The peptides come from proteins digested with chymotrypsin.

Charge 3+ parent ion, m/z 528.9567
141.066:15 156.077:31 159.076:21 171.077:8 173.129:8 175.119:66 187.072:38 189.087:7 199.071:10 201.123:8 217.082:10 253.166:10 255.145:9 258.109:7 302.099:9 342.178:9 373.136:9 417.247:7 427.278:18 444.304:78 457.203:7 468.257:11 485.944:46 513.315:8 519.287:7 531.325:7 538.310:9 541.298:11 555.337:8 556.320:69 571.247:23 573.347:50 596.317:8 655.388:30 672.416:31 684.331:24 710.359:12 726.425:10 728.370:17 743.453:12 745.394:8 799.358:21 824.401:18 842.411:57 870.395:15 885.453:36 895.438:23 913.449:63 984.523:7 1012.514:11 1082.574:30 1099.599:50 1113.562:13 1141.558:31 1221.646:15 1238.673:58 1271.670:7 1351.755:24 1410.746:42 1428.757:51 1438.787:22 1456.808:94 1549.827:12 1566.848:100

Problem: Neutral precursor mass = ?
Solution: 1583.848 Da [(m/z − 1.00728) × 3].

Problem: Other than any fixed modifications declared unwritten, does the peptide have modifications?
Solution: No modifications to list.

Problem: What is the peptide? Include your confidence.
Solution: ESIRQGGNAVEIRR - firm

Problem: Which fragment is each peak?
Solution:
internal SI-28 173.13
y1 175.12
a2 189.09
b2-18 199.07
internal SI 201.12
b2 217.08
internal GNAV 342.18
y3-17 427.28
y3 444.30
b4-18 468.26
y13^3+ 485.94
y10-18^2+ 541.30
y4-18 555.34
y4-17 556.32
y4 573.35
b5-18 596.32
y5-17 655.39
y5 672.42
b7-18 710.36
y6-17 726.43
b7 728.37
y6 743.45
b8-18 824.40
b8 842.41
a9 885.45
b9-18 895.44
b9 913.45
a10 984.52
b10 1012.51
y10-17 1082.57
y10 1099.60
a11 1113.56
b11 1141.56
y11-17 1238.67
y12-17 1351.76
b13 1410.75
y13-17 1438.79